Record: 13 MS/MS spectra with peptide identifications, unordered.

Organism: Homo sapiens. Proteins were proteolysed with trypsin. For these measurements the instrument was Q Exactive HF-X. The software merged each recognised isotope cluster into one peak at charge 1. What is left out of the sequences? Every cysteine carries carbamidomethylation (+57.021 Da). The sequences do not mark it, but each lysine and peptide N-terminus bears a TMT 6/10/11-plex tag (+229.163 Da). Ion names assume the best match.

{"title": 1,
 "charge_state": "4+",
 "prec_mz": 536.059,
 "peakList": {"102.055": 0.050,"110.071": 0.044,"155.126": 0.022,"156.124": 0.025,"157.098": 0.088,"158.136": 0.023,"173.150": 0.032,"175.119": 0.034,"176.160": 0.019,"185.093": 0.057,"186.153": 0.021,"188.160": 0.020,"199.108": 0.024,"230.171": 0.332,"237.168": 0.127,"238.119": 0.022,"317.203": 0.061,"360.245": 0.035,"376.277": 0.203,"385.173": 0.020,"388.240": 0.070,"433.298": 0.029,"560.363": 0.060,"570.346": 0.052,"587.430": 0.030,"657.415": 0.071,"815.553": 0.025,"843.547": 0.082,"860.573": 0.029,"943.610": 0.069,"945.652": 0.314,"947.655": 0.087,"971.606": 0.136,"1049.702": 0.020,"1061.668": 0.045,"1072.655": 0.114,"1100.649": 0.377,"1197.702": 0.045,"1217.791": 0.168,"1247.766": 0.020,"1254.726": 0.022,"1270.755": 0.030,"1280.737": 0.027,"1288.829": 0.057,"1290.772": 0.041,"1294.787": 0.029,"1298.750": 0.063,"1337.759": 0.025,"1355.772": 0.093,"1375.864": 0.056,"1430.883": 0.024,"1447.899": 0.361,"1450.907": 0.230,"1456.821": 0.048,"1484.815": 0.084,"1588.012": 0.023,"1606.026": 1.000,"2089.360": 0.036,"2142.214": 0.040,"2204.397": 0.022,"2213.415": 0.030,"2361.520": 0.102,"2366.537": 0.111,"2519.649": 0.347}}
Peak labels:
* 376.277 = y1
* 237.168 = y2^2+
* 560.363 = y3
* 657.415 = y4
* 587.430 = b1
* 843.547 = b3
* 971.606 = b4
* 1100.649 = b5
* 1197.702 = b6
* 1298.750 = b7
* 1355.772 = b8
* 1484.815 = b9
* 1280.737 = b7-H2O
* 1337.759 = b8-H2O
* 815.553 = a3
* 943.610 = a4
* 1072.655 = a5
* 1270.755 = a7
* 1456.821 = a9
* 385.173 = int(EPTG)
* 102.055 = E immonium
* 230.171 = tag ion
Call: KQQQEPTGEPSPK (0.99)

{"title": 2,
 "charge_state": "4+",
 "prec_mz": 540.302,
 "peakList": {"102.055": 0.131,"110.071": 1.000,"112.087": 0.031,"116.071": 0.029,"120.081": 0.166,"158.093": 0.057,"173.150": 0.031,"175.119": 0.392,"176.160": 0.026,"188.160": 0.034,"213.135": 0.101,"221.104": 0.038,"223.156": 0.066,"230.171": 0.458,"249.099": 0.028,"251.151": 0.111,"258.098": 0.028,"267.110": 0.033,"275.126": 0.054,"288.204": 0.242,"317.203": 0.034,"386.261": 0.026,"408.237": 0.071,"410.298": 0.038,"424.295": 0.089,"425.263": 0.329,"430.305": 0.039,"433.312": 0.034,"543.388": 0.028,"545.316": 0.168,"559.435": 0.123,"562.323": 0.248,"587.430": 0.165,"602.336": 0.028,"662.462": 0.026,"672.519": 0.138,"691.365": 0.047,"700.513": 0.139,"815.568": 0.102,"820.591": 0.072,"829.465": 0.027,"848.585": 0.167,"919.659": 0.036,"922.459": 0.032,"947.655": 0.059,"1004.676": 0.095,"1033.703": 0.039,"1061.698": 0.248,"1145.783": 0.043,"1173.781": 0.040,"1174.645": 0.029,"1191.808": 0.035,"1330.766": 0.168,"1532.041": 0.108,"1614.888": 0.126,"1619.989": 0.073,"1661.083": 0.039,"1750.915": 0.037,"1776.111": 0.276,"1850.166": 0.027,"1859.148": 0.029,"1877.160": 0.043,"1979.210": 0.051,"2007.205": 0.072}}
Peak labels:
* 175.119 = y1
* 815.568 = y5
* 1330.766 = y9
* 317.203 = b1
* 545.316 = b3
* 158.093 = y1-NH3
* 102.055 = E immonium
* 112.087 = R-NH3 immonium
* 230.171 = tag ion
Call: SLDPADERDDVLAKR (0.90)

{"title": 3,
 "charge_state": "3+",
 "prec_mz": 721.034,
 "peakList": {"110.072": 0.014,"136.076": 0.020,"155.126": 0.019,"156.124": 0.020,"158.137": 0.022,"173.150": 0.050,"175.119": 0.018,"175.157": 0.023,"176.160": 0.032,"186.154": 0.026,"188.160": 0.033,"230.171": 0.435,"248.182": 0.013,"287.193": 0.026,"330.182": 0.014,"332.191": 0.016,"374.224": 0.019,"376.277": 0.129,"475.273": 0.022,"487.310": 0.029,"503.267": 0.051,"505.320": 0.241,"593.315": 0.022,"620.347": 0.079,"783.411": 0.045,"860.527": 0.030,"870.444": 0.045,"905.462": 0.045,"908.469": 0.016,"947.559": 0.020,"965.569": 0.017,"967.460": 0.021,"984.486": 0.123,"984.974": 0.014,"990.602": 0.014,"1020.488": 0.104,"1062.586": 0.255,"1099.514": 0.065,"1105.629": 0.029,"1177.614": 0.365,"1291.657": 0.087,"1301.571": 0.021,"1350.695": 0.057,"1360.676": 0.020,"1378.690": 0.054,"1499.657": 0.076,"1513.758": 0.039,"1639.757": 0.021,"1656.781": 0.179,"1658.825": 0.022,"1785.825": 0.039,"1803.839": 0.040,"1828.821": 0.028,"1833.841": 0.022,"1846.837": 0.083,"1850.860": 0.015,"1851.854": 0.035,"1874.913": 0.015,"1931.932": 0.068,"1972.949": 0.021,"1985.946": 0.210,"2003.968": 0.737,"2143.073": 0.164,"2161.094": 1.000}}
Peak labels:
* 376.277 = y1
* 505.320 = y2
* 620.347 = y3
* 783.411 = y4
* 870.444 = y5
* 984.486 = y6
* 1099.514 = y7
* 1301.571 = y9
* 1658.825 = y10
* 1874.913 = y12
* 287.193 = b1
* 374.224 = b2
* 503.267 = b3
* 860.527 = b4
* 947.559 = b5
* 1062.586 = b6
* 1177.614 = b7
* 1291.657 = b8
* 1378.690 = b9
* 1656.781 = b11
* 1785.825 = b12
* 487.310 = y2-H2O
* 967.460 = y6-NH3
* 1360.676 = b9-H2O
* 1639.757 = b11-NH3
* 475.273 = a3
* 1350.695 = a9
* 2161.094 = p
* 136.076 = Y immonium
* 230.171 = tag ion
Call: GSEKSDDNSYDEK (0.99)

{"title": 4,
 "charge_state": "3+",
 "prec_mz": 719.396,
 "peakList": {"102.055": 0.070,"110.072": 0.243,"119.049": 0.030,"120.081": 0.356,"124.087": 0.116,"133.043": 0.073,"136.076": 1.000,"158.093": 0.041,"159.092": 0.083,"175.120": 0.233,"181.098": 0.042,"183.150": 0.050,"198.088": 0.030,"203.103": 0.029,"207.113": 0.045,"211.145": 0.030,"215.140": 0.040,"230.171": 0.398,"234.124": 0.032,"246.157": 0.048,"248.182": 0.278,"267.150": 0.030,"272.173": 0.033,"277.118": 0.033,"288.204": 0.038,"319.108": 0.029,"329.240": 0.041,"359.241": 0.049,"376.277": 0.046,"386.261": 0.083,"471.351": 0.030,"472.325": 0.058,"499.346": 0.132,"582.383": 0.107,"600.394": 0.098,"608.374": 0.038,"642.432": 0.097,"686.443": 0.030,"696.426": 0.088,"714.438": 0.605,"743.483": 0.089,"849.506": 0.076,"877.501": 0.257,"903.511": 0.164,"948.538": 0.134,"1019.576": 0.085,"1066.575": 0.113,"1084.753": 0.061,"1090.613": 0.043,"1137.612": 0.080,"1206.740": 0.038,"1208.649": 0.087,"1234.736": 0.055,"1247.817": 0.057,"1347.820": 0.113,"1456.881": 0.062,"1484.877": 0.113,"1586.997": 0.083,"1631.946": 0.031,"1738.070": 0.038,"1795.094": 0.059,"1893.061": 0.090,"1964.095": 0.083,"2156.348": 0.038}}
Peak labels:
* 175.120 = y1
* 246.157 = y2
* 359.241 = y3
* 472.325 = y4
* 642.432 = y6
* 743.483 = y7
* 903.511 = y8
* 1066.575 = y9
* 1137.612 = y10
* 1208.649 = y11
* 329.240 = b1
* 386.261 = b2
* 499.346 = b3
* 600.394 = b4
* 714.438 = b5
* 877.501 = b6
* 948.538 = b7
* 1019.576 = b8
* 1090.613 = b9
* 158.093 = y1-NH3
* 582.383 = b4-H2O
* 696.426 = b5-H2O
* 471.351 = a3
* 686.443 = a5
* 849.506 = a6
* 215.140 = int(LT)
* 319.108 = int(CTG)
* 133.043 = C(cam) immonium
* 136.076 = Y immonium
* 230.171 = tag ion
Call: VGLTNYAAAYCTGLLLAR (0.99)

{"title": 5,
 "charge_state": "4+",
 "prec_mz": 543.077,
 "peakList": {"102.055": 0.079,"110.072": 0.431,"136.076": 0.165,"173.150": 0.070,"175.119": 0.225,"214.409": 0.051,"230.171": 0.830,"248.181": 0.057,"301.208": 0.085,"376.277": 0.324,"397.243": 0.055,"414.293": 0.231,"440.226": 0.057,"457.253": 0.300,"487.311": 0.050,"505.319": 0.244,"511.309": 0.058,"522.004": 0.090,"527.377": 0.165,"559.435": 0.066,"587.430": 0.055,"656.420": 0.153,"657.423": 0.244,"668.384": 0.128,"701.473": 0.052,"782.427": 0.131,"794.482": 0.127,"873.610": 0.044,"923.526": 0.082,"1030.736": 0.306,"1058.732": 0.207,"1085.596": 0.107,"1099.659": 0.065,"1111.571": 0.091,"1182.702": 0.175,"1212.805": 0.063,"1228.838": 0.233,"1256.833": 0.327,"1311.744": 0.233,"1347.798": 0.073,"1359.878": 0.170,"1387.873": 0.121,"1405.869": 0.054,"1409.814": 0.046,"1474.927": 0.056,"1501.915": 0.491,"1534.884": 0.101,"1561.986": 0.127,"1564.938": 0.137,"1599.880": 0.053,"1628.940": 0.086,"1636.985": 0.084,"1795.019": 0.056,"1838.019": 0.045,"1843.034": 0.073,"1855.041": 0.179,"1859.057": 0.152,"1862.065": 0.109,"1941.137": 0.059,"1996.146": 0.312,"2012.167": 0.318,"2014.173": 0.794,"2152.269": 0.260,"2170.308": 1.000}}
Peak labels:
* 376.277 = y1
* 505.319 = y2
* 668.384 = y3
* 782.427 = y4
* 1111.571 = y7
* 587.430 = b1
* 701.473 = b2
* 1058.732 = b3
* 1256.833 = b5
* 1387.873 = b6
* 1501.915 = b7
* 487.311 = y2-H2O
* 559.435 = a1
* 1030.736 = a3
* 1228.838 = a5
* 1359.878 = a6
* 102.055 = E immonium
* 136.076 = Y immonium
* 230.171 = tag ion
Call: KNKPTMNYEK (0.99)

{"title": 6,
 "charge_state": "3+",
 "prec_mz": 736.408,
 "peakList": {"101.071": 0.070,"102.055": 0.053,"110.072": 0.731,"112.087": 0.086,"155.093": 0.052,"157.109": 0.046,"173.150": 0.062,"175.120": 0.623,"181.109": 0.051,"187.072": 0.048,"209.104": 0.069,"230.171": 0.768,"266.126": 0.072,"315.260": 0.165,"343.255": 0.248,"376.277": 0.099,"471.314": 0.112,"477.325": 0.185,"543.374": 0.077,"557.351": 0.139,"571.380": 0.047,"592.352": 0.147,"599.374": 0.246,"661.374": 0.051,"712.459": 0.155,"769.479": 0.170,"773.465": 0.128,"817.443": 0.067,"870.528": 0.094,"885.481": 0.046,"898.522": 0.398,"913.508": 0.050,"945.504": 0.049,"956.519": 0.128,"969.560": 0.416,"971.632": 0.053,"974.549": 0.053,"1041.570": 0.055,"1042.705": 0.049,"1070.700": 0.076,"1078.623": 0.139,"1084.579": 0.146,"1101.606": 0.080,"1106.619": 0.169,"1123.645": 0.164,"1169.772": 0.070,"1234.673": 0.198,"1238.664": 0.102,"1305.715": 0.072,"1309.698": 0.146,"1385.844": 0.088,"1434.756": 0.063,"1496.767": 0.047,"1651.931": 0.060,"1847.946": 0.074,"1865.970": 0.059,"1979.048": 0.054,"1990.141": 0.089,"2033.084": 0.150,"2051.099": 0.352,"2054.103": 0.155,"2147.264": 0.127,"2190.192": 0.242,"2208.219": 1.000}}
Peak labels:
* 175.120 = y1
* 543.374 = y4
* 773.465 = y6
* 1101.606 = y9
* 1238.664 = y10
* 1309.698 = y11
* 343.255 = b1
* 471.314 = b2
* 599.374 = b3
* 712.459 = b4
* 769.479 = b5
* 898.522 = b6
* 969.560 = b7
* 1106.619 = b8
* 1234.673 = b9
* 1305.715 = b10
* 1434.756 = b11
* 157.109 = y1-H2O
* 885.481 = y7-NH3
* 956.519 = y8-NH3
* 1084.579 = y9-NH3
* 1847.946 = y16-NH3
* 315.260 = a1
* 571.380 = a3
* 870.528 = a6
* 1078.623 = a8
* 181.109 = int(AH-CO)
* 187.072 = int(GE)
* 209.104 = int(AH)
* 266.126 = int(HQ)
* 101.071 = Q immonium
* 102.055 = E immonium
* 110.072 = H immonium
* 112.087 = R-NH3 immonium
* 230.171 = tag ion
Call: LQQLGEAHQAETEVLRR (0.99)

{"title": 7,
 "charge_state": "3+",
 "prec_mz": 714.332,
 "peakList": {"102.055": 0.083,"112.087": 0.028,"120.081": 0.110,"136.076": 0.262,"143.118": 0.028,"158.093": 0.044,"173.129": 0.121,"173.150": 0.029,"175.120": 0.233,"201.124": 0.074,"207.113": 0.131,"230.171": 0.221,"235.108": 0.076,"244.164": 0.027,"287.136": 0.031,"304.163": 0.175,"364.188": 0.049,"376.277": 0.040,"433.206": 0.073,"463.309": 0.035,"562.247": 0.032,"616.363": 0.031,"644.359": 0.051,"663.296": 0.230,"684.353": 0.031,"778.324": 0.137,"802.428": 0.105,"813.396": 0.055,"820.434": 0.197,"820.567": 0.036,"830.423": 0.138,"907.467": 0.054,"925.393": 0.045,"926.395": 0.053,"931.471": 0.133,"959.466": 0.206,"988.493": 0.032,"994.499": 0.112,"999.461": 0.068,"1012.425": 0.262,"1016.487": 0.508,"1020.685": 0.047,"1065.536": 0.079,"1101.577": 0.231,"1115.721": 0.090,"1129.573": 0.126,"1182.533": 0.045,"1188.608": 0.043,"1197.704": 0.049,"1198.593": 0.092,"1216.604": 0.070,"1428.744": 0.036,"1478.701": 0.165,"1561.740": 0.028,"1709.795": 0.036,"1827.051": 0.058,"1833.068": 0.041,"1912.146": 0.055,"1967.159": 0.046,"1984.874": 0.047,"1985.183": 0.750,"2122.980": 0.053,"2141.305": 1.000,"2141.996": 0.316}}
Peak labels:
* 175.120 = y1
* 304.163 = y2
* 433.206 = y3
* 562.247 = y4
* 663.296 = y5
* 778.324 = y6
* 925.393 = y7
* 1012.425 = y8
* 1182.533 = y10
* 644.359 = b3
* 830.423 = b5
* 959.466 = b6
* 1016.487 = b7
* 1129.573 = b8
* 1216.604 = b9
* 1478.701 = b11
* 158.093 = y1-NH3
* 287.136 = y2-NH3
* 684.353 = b4-NH3
* 813.396 = b5-NH3
* 999.461 = b7-NH3
* 1198.593 = b9-H2O
* 1561.740 = b12-H2O
* 616.363 = a3
* 802.428 = a5
* 931.471 = a6
* 988.493 = a7
* 1101.577 = a8
* 1188.608 = a9
* 102.055 = E immonium
* 112.087 = R-NH3 immonium
* 120.081 = F immonium
* 230.171 = tag ion
* 926.395 = y7 iso1
Call: REEGEEGISFDTEEER (0.99)

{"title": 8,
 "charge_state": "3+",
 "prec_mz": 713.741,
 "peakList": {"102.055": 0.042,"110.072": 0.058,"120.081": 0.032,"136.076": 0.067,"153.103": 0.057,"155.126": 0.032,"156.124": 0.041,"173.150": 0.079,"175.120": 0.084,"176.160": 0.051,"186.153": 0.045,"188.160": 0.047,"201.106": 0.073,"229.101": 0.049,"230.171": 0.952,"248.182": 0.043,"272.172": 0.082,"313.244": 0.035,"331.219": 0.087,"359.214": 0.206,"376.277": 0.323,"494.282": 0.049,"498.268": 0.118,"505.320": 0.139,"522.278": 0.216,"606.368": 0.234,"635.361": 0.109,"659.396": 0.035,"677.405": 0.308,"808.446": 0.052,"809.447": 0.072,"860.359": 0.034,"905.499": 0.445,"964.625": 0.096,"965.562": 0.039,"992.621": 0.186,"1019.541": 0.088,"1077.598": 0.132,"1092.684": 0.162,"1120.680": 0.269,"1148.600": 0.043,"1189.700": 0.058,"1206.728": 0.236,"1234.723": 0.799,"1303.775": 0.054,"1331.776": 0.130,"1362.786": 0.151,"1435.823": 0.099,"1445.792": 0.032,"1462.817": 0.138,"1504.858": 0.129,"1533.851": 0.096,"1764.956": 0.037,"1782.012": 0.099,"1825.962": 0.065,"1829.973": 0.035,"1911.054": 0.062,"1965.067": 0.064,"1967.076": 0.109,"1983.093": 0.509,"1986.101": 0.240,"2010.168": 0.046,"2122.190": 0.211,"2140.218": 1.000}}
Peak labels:
* 376.277 = y1
* 505.320 = y2
* 606.368 = y3
* 677.405 = y4
* 808.446 = y5
* 905.499 = y6
* 1019.541 = y7
* 1504.858 = y9
* 359.214 = b1
* 522.278 = b2
* 635.361 = b3
* 992.621 = b4
* 1120.680 = b5
* 1234.723 = b6
* 1331.776 = b7
* 1462.817 = b8
* 1533.851 = b9
* 659.396 = y4-H2O
* 1445.792 = b8-NH3
* 809.447 = b10-NH3^2+
* 331.219 = a1
* 494.282 = a2
* 964.625 = a4
* 1092.684 = a5
* 1206.728 = a6
* 1303.775 = a7
* 201.106 = int(PM-CO)
* 229.101 = int(PM)
* 102.055 = E immonium
* 136.076 = Y immonium
* 230.171 = tag ion
Call: EYIKQNPMATEK (0.99)

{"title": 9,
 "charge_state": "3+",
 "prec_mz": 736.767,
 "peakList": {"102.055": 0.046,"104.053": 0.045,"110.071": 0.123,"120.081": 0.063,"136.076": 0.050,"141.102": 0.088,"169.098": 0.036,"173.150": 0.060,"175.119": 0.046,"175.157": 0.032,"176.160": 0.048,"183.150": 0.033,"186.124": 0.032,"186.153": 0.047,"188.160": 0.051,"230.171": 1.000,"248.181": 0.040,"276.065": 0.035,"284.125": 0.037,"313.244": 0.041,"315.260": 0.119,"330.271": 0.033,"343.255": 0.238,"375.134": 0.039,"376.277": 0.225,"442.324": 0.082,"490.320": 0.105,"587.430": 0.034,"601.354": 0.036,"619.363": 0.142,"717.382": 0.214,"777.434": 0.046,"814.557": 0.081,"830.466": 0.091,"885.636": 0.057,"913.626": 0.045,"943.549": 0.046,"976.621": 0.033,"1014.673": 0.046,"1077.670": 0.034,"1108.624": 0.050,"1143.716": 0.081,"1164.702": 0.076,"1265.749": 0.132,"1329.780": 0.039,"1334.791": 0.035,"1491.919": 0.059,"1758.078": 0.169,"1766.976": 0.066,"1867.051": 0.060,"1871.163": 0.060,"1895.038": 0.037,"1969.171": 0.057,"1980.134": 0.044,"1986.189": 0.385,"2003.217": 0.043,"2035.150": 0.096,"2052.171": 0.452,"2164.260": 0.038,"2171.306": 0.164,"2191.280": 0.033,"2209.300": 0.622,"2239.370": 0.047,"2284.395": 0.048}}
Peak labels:
* 376.277 = y1
* 619.363 = y3
* 976.621 = y4
* 1077.670 = y5
* 1164.702 = y6
* 1265.749 = y7
* 1491.919 = y9
* 1766.976 = y11
* 343.255 = b1
* 442.324 = b2
* 717.382 = b4
* 830.466 = b5
* 943.549 = b6
* 601.354 = y3-H2O
* 315.260 = a1
* 375.134 = int(VCD)
* 102.055 = E immonium
* 230.171 = tag ion
Call: LVCDLITSTKNEK (0.98)

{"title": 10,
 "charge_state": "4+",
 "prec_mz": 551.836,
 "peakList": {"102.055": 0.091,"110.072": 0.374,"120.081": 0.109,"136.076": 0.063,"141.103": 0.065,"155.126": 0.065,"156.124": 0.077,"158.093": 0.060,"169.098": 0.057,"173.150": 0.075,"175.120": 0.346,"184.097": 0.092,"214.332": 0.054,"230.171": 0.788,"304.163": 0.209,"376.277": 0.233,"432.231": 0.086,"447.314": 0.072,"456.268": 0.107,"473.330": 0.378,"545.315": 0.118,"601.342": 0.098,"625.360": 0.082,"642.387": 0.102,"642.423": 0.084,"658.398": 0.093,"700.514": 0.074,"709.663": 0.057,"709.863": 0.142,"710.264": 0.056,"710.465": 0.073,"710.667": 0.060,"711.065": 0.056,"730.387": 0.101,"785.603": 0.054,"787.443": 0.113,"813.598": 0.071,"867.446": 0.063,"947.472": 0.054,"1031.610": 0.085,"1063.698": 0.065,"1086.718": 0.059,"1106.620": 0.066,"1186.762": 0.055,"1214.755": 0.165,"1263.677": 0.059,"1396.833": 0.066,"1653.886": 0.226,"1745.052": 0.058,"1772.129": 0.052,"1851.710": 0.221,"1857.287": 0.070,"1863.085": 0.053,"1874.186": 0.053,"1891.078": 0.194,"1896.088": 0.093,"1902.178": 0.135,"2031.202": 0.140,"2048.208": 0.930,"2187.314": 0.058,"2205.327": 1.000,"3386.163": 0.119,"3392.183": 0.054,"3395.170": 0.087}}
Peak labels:
* 175.120 = y1
* 304.163 = y2
* 1263.677 = y9
* 700.514 = b2
* 813.598 = b3
* 1214.755 = b7
* 1772.129 = b10
* 158.093 = y1-NH3
* 785.603 = a3
* 1186.762 = a7
* 102.055 = E immonium
* 230.171 = tag ion
Call: LKLQSGEVTKEER (0.90)

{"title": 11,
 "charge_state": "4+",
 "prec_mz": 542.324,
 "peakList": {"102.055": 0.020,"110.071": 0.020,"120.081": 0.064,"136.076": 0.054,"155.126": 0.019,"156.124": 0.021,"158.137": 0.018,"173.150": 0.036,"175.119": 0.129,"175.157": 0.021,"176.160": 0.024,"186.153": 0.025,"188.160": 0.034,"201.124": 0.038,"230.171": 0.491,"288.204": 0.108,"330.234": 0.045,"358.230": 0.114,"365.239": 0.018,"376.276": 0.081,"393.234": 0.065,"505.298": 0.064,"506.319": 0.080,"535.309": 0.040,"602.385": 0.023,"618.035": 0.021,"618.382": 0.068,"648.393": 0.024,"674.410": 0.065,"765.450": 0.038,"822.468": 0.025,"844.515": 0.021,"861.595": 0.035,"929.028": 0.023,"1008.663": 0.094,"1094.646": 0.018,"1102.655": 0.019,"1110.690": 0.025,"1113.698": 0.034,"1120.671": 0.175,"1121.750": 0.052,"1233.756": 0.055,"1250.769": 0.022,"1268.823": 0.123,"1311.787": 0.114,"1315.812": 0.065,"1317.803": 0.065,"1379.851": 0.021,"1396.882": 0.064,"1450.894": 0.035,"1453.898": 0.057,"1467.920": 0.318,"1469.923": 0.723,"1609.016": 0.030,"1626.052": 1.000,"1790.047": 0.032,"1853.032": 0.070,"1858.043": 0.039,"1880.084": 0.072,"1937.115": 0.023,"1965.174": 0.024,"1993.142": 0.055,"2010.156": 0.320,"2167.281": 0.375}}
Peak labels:
* 175.119 = y1
* 288.204 = y2
* 1790.047 = y11
* 535.309 = b3
* 648.393 = b4
* 102.055 = E immonium
* 120.081 = F immonium
* 230.171 = tag ion
Call: FSALEEKEKELR (0.90)

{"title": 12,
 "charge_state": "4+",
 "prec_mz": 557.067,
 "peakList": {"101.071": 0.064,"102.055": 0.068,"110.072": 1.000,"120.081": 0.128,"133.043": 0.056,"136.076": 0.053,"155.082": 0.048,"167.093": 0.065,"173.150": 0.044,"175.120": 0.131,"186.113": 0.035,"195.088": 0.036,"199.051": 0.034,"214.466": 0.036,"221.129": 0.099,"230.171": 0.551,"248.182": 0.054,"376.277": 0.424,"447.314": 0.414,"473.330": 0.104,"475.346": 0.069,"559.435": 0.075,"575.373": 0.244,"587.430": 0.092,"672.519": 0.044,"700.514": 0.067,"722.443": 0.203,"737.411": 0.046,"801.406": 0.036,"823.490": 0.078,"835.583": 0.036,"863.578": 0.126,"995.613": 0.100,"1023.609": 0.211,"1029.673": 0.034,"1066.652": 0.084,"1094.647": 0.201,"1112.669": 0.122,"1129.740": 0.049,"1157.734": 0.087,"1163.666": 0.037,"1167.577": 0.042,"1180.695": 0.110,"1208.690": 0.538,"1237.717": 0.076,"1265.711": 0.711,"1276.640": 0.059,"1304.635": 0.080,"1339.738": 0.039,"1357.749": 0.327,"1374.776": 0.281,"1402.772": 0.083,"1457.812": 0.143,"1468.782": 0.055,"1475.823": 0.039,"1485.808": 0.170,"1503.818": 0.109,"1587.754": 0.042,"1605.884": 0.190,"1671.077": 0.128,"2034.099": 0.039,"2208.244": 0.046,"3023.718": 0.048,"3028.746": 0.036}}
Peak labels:
* 376.277 = y1
* 447.314 = y2
* 575.373 = y3
* 722.443 = y4
* 823.490 = y5
* 587.430 = b1
* 700.514 = b2
* 863.578 = b3
* 1023.609 = b4
* 1094.647 = b5
* 1208.690 = b6
* 1265.711 = b7
* 1402.772 = b8
* 1503.818 = b9
* 1485.808 = b9-H2O
* 559.435 = a1
* 672.519 = a2
* 835.583 = a3
* 995.613 = a4
* 1066.652 = a5
* 1180.695 = a6
* 1237.717 = a7
* 1374.776 = a8
* 1475.823 = a9
* 167.093 = int(GH-CO)
* 195.088 = int(GH)
* 101.071 = Q immonium
* 110.072 = H immonium
* 120.081 = F immonium
* 133.043 = C(cam) immonium
* 136.076 = Y immonium
* 230.171 = tag ion
Call: KLYCANGHTFQAK (0.99)

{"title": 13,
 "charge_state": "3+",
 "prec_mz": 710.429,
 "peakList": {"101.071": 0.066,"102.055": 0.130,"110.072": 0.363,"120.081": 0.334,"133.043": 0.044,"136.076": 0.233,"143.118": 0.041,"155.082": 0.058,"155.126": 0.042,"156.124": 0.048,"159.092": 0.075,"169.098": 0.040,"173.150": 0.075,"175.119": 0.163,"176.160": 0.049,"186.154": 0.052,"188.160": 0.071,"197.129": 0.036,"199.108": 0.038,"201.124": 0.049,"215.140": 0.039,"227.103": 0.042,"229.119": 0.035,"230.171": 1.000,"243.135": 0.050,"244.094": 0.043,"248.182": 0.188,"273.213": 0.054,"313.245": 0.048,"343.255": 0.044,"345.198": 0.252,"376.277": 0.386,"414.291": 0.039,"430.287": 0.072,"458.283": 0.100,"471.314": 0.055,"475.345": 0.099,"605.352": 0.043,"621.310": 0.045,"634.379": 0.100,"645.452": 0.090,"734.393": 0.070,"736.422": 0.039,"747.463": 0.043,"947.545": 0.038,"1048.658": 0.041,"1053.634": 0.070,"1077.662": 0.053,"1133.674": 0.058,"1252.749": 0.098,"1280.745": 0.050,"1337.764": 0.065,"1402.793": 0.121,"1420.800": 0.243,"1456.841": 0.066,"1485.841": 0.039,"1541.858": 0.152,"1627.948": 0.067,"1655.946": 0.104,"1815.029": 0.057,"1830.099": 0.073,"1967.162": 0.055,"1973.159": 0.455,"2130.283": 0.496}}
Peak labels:
* 376.277 = y1
* 475.345 = y2
* 645.452 = y4
* 1053.634 = y8
* 345.198 = b1
* 458.283 = b2
* 605.352 = b3
* 1133.674 = b6
* 1280.745 = b7
* 1337.764 = b8
* 1541.858 = b10
* 430.287 = a2
* 1252.749 = a7
* 120.081 = F immonium
* 230.171 = tag ion
Call: DIFNKGFGFGLVK (0.99)